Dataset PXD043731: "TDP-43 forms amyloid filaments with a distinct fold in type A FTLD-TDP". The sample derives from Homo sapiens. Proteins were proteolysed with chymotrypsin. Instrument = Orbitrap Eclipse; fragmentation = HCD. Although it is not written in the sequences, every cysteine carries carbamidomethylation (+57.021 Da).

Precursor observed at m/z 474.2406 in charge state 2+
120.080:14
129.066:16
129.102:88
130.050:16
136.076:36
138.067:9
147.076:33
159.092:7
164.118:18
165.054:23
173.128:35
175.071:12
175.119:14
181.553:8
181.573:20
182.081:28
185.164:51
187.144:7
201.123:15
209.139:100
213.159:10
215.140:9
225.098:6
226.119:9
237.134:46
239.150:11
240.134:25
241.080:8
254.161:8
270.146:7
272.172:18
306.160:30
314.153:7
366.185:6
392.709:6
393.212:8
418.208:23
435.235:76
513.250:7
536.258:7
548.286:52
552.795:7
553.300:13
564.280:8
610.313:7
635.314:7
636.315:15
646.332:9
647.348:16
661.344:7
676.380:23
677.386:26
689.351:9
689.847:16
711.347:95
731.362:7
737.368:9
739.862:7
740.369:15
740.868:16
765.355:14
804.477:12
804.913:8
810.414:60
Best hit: HVFEPRY, 99%
Mods: none; Calculated monoisotopic mass: 946.4661 Da; Error: +0.6 ppm; Intensity explained: 37%; Measured neutral mass: 946.467 Da; Order taken from the database: P5-R6
Fragment ions:
m/z 120.08: F immonium
m/z 136.08: Y immonium
m/z 182.08: y1
m/z 209.14: a2
m/z 237.13: b2
m/z 418.21: y3-NH3
m/z 435.24: y3
m/z 513.25: b4
m/z 564.28: y4
m/z 711.35: y5
m/z 810.41: y6